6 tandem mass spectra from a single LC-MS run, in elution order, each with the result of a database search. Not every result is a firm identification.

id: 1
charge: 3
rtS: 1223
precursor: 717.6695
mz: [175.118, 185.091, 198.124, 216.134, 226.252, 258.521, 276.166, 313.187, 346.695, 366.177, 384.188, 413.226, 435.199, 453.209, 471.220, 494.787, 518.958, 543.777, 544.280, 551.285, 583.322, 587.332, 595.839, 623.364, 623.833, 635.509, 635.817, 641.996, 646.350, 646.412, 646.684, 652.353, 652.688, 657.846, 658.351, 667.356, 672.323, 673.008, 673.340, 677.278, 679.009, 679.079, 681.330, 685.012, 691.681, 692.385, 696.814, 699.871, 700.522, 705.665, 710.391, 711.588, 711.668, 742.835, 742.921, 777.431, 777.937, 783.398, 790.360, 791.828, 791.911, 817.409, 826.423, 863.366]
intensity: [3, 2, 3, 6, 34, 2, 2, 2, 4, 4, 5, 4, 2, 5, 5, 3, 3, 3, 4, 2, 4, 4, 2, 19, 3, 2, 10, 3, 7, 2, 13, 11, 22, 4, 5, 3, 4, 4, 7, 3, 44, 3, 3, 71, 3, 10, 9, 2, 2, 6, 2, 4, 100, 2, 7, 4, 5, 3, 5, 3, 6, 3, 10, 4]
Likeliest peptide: EGSKS[+79.9663]PSKPSPAKS[+79.9663]PIHTR, highly likely, 95%
Identified fragments: 711.668 [p-H2O^3] | 685.012 [p-H3PO4^3] | 623.364 [y5] | 635.817 [y11^2] | 826.423 [y15-H3PO4^2] | 692.385 [y6-H3PO4] | 742.921 [y14-H3PO4^2] | 791.911 [y14^2] | 216.134 [SK internal] | 471.220 [b5-H3PO4] | 790.360 [y6] | 384.188 [b4-H2O] | 413.226 [y3] | 346.695 [y6-H3PO4^2] | 863.366 [b8-H2O] | 544.280 [y9^2 isotope] | 672.323 [b13-H2O^2] | 783.398 [b8-H3PO4] | 494.787 [y9-H3PO4^2] | 543.777 [y9^2] | 681.330 [b13^2] | 175.118 [y1] | 198.124 [SK-H2O internal] | 185.091 [PS internal] | 276.166 [y2] | 699.871 [y12^2] | 313.187 [PSK internal]

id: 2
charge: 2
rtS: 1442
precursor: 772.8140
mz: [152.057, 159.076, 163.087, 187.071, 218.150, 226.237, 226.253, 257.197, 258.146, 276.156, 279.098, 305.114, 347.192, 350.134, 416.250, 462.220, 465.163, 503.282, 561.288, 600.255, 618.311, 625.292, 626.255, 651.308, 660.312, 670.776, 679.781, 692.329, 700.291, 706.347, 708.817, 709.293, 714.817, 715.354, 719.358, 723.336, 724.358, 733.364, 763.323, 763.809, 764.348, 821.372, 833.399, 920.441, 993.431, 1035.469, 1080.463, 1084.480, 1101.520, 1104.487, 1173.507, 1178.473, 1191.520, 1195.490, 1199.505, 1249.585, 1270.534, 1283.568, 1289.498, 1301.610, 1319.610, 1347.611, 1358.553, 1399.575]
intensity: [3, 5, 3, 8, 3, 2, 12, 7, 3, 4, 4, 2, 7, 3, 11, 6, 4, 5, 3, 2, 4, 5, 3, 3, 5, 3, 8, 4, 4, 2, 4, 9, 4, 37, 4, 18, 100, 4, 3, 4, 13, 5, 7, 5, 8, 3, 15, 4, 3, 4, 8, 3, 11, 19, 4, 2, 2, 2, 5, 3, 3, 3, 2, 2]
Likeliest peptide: DAYDSC[+57.0215]NTDSPTAK, almost certain, 99%
Identified fragments: 1195.490 [y11] | 1080.463 [y10] | 416.250 [y4] | 187.071 [b2] | 679.781 [y12^2] | 993.431 [y9] | 833.399 [y8] | 503.282 [y5] | 159.076 [a2] | 719.358 [y7] | 763.809 [p-H2O^2] | 618.311 [y6] | 465.163 [b4] | 350.134 [b3] | 670.776 [y12-H2O^2] | 1178.473 [y11-NH3] | 218.150 [y2] | 1358.553 [y12]

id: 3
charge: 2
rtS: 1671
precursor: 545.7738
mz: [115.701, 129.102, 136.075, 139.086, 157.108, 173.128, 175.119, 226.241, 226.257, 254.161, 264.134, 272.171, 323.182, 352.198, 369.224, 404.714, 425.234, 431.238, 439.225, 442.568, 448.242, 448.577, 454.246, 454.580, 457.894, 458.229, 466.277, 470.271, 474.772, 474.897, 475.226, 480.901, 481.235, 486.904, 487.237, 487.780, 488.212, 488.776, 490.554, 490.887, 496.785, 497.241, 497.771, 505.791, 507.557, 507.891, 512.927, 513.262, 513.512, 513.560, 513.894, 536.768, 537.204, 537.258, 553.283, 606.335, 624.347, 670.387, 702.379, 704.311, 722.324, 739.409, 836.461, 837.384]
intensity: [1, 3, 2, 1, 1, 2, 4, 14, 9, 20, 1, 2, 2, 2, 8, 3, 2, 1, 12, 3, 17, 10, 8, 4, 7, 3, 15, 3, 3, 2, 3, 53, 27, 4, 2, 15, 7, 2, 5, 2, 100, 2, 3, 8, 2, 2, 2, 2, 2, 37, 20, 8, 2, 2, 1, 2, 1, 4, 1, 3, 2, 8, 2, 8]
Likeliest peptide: RPS[+79.9663]SLTPPR, almost certain, 98%
Identified fragments: 496.785 [p-H3PO4^2] | 254.161 [b2] | 369.224 [y3] | 739.409 [y7-H3PO4] | 837.384 [y7] | 536.768 [p-H2O^2] | 670.387 [y6] | 175.119 [y1] | 704.311 [b6-H2O] | 470.271 [y4] | 352.198 [y3-NH3] | 537.258 [p-NH3^2] | 323.182 [b3-H3PO4] | 836.461 [y8-H3PO4] | 722.324 [b6] | 272.171 [y2] | 157.108 [y1-H2O] | 624.347 [b6-H3PO4]

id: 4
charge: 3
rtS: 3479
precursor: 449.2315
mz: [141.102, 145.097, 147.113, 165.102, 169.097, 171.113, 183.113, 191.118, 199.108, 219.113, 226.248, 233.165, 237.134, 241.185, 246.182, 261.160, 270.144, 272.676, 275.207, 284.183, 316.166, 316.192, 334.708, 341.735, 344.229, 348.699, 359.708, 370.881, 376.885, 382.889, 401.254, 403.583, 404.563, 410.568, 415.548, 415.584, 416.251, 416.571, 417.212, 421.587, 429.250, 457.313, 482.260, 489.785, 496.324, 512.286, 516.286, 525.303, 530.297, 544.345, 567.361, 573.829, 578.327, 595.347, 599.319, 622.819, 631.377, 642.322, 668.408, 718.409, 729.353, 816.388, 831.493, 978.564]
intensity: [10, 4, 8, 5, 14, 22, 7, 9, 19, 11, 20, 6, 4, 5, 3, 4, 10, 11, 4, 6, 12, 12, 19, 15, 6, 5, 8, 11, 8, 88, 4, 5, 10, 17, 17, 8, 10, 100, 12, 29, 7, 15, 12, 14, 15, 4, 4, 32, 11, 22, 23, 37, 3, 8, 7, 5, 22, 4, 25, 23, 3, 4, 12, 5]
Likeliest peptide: TPAFLSSSLS[+79.9663]KK, highly likely, 90%; alternatively TPAFLSSS[+79.9663]LSKK, less likely, 10%
Same sequence; the site is what is uncertain.
Identified fragments (first sequence): 416.571 [p-H3PO4^3] | 573.829 [y11-H3PO4^2] | 525.303 [y10-H3PO4^2] | 718.409 [y7-H3PO4] | 544.345 [y5-H3PO4] | 171.113 [a2] | 631.377 [y6-H3PO4] | 199.108 [b2] | 415.548 [y11^3] | 457.313 [y4-H3PO4] | 489.785 [y9-H3PO4^2] | 169.097 [PA internal] | 831.493 [y8-H3PO4] | 316.192 [y6-H3PO4^2] | 316.166 [PAF internal] | 417.212 [b4] | 272.676 [y5-H3PO4^2] | 219.113 [AF internal] | 530.297 [b5] | 141.102 [PA-CO internal] | 416.251 [y8-H3PO4^2] | 270.144 [b3] | 191.118 [AF-CO internal] | 359.708 [y7-H3PO4^2] | 147.113 [y1] | 429.250 [PAFL internal] | 599.319 [b6-H2O] | 233.165 [FL-CO internal] | 344.229 [y3-H3PO4] | 978.564 [y9-H3PO4] | 622.819 [y11^2] | 816.388 [y7] | 275.207 [y2] | 642.322 [y5] | 512.286 [b5-H2O] | 261.160 [FL internal] | 729.353 [y6]

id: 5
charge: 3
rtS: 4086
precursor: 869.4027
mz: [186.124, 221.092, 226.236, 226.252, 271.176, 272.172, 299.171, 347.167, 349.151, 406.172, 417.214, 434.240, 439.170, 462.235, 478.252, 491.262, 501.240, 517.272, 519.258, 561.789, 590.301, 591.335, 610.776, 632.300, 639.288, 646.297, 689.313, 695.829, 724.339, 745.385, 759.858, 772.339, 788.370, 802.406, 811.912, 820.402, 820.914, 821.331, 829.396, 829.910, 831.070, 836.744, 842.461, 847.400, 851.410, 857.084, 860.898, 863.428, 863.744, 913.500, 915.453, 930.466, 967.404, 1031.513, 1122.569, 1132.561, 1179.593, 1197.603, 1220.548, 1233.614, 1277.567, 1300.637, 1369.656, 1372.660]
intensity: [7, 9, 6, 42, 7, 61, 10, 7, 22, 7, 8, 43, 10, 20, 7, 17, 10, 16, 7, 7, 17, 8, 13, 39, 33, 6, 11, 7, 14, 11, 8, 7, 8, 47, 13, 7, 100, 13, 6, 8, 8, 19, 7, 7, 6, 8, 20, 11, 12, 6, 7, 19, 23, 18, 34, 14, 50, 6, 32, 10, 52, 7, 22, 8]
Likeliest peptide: GKGDDDSVHNVEFS[+79.9663]GGNVHLITTK, less likely, 25%; alternatively GKGDDDSVHNVEFSGGNVHLITT[+79.9663]K, less likely, 15%; alternatively GKGDDDSVHNVEFSGGNVHLIT[+79.9663]TK, less likely, 10%; alternatively GKGDDDS[+79.9663]VHNVEFSGGNVHLITTK, less likely, 5%
Same sequence; the site is what is uncertain.
Identified fragments (first sequence): 836.744 [p-H3PO4^3] | 186.124 [b2]

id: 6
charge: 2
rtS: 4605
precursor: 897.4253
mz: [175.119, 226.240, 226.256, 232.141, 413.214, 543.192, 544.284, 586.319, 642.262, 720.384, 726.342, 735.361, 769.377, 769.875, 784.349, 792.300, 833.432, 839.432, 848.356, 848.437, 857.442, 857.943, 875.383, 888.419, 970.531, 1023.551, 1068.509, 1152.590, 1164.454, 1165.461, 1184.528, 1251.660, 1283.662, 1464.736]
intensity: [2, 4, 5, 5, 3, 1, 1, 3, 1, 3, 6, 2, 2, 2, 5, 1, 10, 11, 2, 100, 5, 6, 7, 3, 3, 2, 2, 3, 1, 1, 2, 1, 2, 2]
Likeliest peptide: [+42.0106]-VDRPTDVVVEVGSS[+79.9663]GR, more likely than not, 70%; alternatively [+42.0106]-VDRPTDVVVEVGS[+79.9663]SGR, less likely, 30%
Same sequence; the site is what is uncertain.
Identified fragments (first sequence): 848.437 [p-H3PO4^2] | 726.342 [b6] | 232.141 [y2] | 720.384 [y14-H3PO4^2] | 888.419 [p-H2O^2] | 413.214 [b3] | 1152.590 [b10] | 970.531 [y10-H3PO4] | 1464.736 [b14-H3PO4] | 1283.662 [y13-H3PO4] | 769.875 [y14^2 isotope] | 1068.509 [y10] | 1023.551 [b9] | 175.119 [y1] | 769.377 [y14^2] | 1251.660 [b11] | 642.262 [y6] | 544.284 [y6-H3PO4] | 543.192 [y5]

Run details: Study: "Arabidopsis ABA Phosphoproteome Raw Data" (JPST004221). Biological source: Arabidopsis thaliana. Phosphopeptides enriched by HAMMOC (hydroxy acid-modified metal oxide chromatography); label-free quantification by data-dependent acquisition on a Q Exactive. Experimental condition: strain: Col-0; genotype: wild type; material: root; treatment: abscisic acid (ABA); dose: 50 µM; time: 0 min; extract: phosphopeptide enrichment (HAMMOC). Digestion was done with trypsin. These are HCD spectra acquired on Q Exactive.